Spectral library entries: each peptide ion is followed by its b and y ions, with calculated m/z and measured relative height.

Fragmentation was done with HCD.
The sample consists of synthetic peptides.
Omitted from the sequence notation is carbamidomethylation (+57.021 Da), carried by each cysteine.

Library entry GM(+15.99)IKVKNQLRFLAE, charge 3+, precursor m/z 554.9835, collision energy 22
- pic 148.0604 / 96 y1
- pic 205.0641 / 22 b2
- pic 219.0975 / 44 y2
- pic 318.1482 / 7 b3
- pic 337.2069 / 4 b6(2+)
- pic 394.2284 / 6 b7(2+)
- pic 438.7505 / 2 y7(2+)
- pic 458.2577 / 7 b8(2+)
- pic 479.2500 / 2 y4
- pic 495.7720 / 7 y8(2+)
- pic 514.7997 / 9 b9(2+)
- pic 545.3116 / 7 b5
- pic 559.8195 / 4 y9(2+)
- pic 592.8502 / 9 b10(2+)
- pic 609.3537 / 9 y10(2+)
- pic 635.3511 / 11 y5
- pic 666.3845 / 5 b11(2+)
- pic 673.4066 / 27 b6
- pic 722.9265 / 48 b12(2+)
- pic 729.9432 / 30 y12(2+)
- pic 748.4352 / 10 y6
- pic 758.4451 / 100 b13(2+)
- pic 876.4938 / 5 y7
- pic 990.5367 / 2 y8

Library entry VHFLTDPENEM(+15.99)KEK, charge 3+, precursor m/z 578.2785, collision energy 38
- pic 147.1128 / 11 y1
- pic 237.1346 / 100 b2
- pic 276.1554 / 5 y2
- pic 299.6710 / 2 b5(2+)
- pic 357.1845 / 2 b6(2+)
- pic 384.2030 / 52 b3
- pic 397.6893 / 2 y6(2+)
- pic 404.2504 / 9 y3
- pic 470.2322 / 3 b8(2+)
- pic 497.2871 / 9 b4
- pic 510.7370 / 25 y8(2+)
- pic 551.2858 / 7 y4
- pic 568.2504 / 1 y9(2+)
- pic 598.3348 / 5 b5
- pic 618.7743 / 1 y10(2+)
- pic 680.3284 / 4 y5
- pic 713.3617 / 23 b6
- pic 794.3713 / 11 y6
- pic 923.4139 / 4 y7
- pic 939.4570 / 2 b8
- pic 1020.4666 / 10 y8
- pic 1135.4935 / 1 y9
- pic 1236.5413 / 2 y10

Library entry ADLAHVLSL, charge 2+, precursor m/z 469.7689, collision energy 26
- pic 110.0706 / 2 H immonium
- pic 132.1019 / 61 y1
- pic 187.0713 / 29 b2
- pic 219.1339 / 100 y2
- pic 300.1554 / 6 b3
- pic 304.1635 / 2 b6(2+)
- pic 332.2180 / 3 y3
- pic 360.7056 / 3 b7(2+)
- pic 371.1925 / 1 b4
- pic 376.7369 / 7 y7(2+)
- pic 404.2216 / 9 b8(2+)
- pic 431.2864 / 2 y4
- pic 508.2514 / 22 b5
- pic 568.3453 / 8 y5
- pic 607.3198 / 66 b6
- pic 639.3824 / 21 y6
- pic 720.4039 / 86 b7
- pic 752.4665 / 32 y7
- pic 807.4359 / 54 b8
- pic 867.4935 / 16 y8

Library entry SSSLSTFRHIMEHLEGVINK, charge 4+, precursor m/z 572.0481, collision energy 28
- pic 147.1128 / 8 y1
- pic 175.0713 / 20 b2
- pic 261.1557 / 8 y2
- pic 262.1034 / 4 b3
- pic 374.2398 / 2 y3
- pic 455.2613 / 5 y8(2+)
- pic 530.3297 / 7 y5
- pic 558.7935 / 1 b10(2+)
- pic 574.9751 / 1 y14(3+)
- pic 585.3028 / 4 y10(2+)
- pic 608.6577 / 11 y15(3+)
- pic 637.6683 / 43 y16(3+)
- pic 641.8448 / 1 y11(2+)
- pic 659.3723 / 8 y6
- pic 675.3630 / 31 y17(3+)
- pic 704.3737 / 100 y18(3+)
- pic 710.3743 / 1 y12(2+)
- pic 733.3844 / 24 y19(3+)
- pic 772.4564 / 7 y7
- pic 912.4829 / 2 y15(2+)
- pic 955.9989 / 5 y16(2+)
- pic 956.4727 / 7 b17(2+)

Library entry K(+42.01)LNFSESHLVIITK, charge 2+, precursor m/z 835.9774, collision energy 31
- pic 147.1128 / 34 y1
- pic 248.1605 / 100 y2
- pic 284.1969 / 75 b2
- pic 361.2445 / 70 y3
- pic 398.2398 / 78 b3
- pic 474.3286 / 50 y4
- pic 545.3082 / 21 b4
- pic 549.7825 / 24 b9(2+)
- pic 563.8270 / 5 y10(2+)
- pic 573.3970 / 25 y5
- pic 599.3168 / 23 b10(2+)
- pic 686.4811 / 6 y6
- pic 694.3826 / 32 y12(2+)
- pic 750.9247 / 9 y13(2+)
- pic 823.5400 / 18 y7
- pic 910.5720 / 30 y8
- pic 985.4738 / 15 b8
- pic 1039.6146 / 26 y9
- pic 1098.5579 / 24 b9
- pic 1126.6466 / 65 y10
- pic 1197.6262 / 48 b10
- pic 1273.7151 / 28 y11
- pic 1310.7103 / 36 b11
- pic 1387.7579 / 48 y12
- pic 1423.7944 / 15 b12
- pic 1500.8420 / 7 y13

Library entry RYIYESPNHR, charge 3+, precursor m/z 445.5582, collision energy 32
- pic 156.5926 / 2 y2(2+)
- pic 175.1190 / 32 y1
- pic 213.6140 / 2 y3(2+)
- pic 262.1404 / 43 y4(2+)
- pic 305.6564 / 19 y5(2+)
- pic 312.1779 / 19 y2
- pic 320.1717 / 14 b2
- pic 426.2208 / 36 y3
- pic 433.2558 / 81 b3
- pic 523.2736 / 100 y4
- pic 589.7831 / 1 y9(2+)
- pic 596.3191 / 69 b4
- pic 610.3056 / 43 y5
- pic 725.3617 / 51 b5
- pic 739.3482 / 14 y6
- pic 812.3937 / 13 b6
- pic 1023.4894 / 1 b8

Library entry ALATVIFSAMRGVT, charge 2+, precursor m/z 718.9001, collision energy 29
- pic 120.0655 / 3 y1
- pic 185.1284 / 32 b2
- pic 219.1339 / 3 y2
- pic 256.1656 / 17 b3
- pic 357.2133 / 22 b4
- pic 432.2565 / 5 y4
- pic 456.2816 / 24 b5
- pic 563.2970 / 11 y5
- pic 569.3657 / 6 b6
- pic 581.3260 / 3 b11(2+)
- pic 609.8368 / 4 b12(2+)
- pic 634.3341 / 16 y6
- pic 659.3710 / 2 b13(2+)
- pic 721.3661 / 44 y7
- pic 868.4346 / 84 y8
- pic 981.5186 / 100 y9
- pic 1080.5870 / 28 y10
- pic 1161.6449 / 7 b11
- pic 1181.6348 / 18 y11
- pic 1218.6664 / 11 b12
- pic 1252.6719 / 14 y12

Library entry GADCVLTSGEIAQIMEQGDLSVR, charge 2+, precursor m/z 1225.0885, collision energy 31
- pic 175.1190 / 23 y1
- pic 244.0928 / 13 b3
- pic 274.1874 / 9 y2
- pic 361.2194 / 32 y3
- pic 404.1234 / 19 b4
- pic 474.3035 / 55 y4
- pic 503.1919 / 39 b5
- pic 589.3304 / 4 y5
- pic 616.2759 / 23 b6
- pic 646.3519 / 41 y6
- pic 717.3236 / 19 b7
- pic 774.4105 / 42 y7
- pic 804.3557 / 6 b8
- pic 903.4531 / 36 y8
- pic 973.9962 / 4 y18(2+)
- pic 990.4197 / 14 b10
- pic 1034.4935 / 85 y9
- pic 1103.5038 / 7 b11
- pic 1147.5776 / 52 y10
- pic 1174.5409 / 7 b12
- pic 1275.6361 / 49 y11
- pic 1346.6732 / 100 y12
- pic 1459.7573 / 41 y13
- pic 1588.7999 / 17 y14
- pic 1645.8214 / 55 y15
- pic 1732.8534 / 54 y16
- pic 1833.9011 / 46 y17
- pic 1946.9851 / 29 y18